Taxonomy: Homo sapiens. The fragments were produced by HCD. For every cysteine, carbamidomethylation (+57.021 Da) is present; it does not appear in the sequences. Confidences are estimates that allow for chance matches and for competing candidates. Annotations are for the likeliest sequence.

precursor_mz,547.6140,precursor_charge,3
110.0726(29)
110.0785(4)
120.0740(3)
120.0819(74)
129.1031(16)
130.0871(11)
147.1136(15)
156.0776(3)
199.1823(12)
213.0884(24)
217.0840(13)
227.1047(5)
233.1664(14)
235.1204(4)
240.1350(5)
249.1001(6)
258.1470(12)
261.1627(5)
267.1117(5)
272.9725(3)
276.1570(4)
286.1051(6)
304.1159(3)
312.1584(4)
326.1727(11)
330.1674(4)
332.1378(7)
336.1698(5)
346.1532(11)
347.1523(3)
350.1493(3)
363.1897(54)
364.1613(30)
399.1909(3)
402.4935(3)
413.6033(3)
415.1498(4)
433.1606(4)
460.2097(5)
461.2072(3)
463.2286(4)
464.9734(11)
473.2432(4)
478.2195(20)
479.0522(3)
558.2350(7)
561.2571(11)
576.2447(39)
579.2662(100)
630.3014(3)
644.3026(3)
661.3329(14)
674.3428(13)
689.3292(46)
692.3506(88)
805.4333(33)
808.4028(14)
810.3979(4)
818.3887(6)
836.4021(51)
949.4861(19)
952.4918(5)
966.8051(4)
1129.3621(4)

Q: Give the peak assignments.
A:
y1: 147.1136
y2: 276.1570
y3: 363.1897
y4: 478.2195
y5: 579.2662
y6: 692.3506
y7: 805.4333
y8: 952.4918
b2: 227.1047
b3: 364.1613
b5: 576.2447
b6: 689.3292
b7: 836.4021
b8: 949.4861
y1-H2O: 129.1031
y1-NH3: 130.0871
y2-H2O: 258.1470
y4-H2O: 460.2097
y5-H2O: 561.2571
y6-H2O: 674.3428
b3-H2O: 346.1532
b5-H2O: 558.2350
b7-H2O: 818.3887
a3: 336.1698
a6: 661.3329
a7: 808.4028
int(PD): 213.0884
int(TD): 217.0840
int(LF-CO): 233.1664
int(HP): 235.1204
int(EH-H2O): 249.1001
int(LF): 261.1627
int(EH): 267.1117
int(TDS-H2O): 286.1051
int(TDS): 304.1159
int(LTD-H2O): 312.1584
int(PDL): 326.1727
int(LTD): 330.1674
int(HPD): 350.1493
int(TDSE): 433.1606
int(PDLF): 473.2432
imm(H): 110.0726
imm(F): 120.0819

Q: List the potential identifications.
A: PEHPDLFLLTDSEK
How sure: 99%